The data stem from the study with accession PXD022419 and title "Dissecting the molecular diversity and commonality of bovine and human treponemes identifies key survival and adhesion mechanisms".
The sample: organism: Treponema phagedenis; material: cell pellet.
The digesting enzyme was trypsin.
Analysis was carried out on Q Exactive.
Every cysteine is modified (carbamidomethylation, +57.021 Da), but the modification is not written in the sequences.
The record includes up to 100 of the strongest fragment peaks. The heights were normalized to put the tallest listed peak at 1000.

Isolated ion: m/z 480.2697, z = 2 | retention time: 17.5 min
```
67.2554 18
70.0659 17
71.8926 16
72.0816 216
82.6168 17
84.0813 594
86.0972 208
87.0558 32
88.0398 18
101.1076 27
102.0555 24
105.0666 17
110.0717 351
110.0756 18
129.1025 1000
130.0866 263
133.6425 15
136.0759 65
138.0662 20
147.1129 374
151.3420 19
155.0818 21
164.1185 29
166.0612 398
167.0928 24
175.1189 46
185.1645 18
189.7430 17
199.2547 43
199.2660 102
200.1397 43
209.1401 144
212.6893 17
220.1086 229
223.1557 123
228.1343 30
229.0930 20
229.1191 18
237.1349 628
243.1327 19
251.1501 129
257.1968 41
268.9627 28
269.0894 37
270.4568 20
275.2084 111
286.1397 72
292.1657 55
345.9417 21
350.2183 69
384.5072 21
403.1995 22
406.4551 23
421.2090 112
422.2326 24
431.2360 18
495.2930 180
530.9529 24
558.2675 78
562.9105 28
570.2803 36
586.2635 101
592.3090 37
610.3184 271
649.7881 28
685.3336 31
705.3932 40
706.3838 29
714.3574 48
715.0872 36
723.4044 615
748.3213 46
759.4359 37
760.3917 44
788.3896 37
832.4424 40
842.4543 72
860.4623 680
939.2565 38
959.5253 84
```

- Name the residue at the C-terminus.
  K = lysine.

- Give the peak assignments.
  [(129.1025, "y1-H2O+"), (860.4623, "y7+"), (237.1349, "b2+"), (723.4044, "y6+"), (84.0813, "K-NH3 immonium"), (147.1129, "y1+"), (110.0717, "H immonium"), (610.3184, "y5+"), (130.0866, "y1-NH3+"), (72.0816, "V immonium"), (86.0972, "L/I immonium"), (495.2930, "y4+"), (209.1401, "a2+"), (251.1501, "int(HI)"), (223.1557, "int(HI-CO)"), (275.2084, "y2+"), (959.5253, "p+"), (286.1397, "int(IDG)"), (842.4543, "y7-H2O+"), (350.2183, "b3+"), (136.0759, "Y immonium"), (292.1657, "int(YK)"), (257.1968, "y2-H2O+"), (705.3932, "y6-H2O+"), (592.3090, "y5-H2O+"), (685.3336, "b6+"), (706.3838, "y6-NH3+"), (101.1076, "K immonium"), (88.0398, "D immonium"), (229.1191, "int(ID)")]

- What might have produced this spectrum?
  VHIDGYKK
Match confidence: 0.99

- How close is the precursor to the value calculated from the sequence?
  Calc. m/z 480.2691, error +1.3 ppm.

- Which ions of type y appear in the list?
  y1, y2, y4, y5, y6 and y7.

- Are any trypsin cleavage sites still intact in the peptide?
  1 (after K7).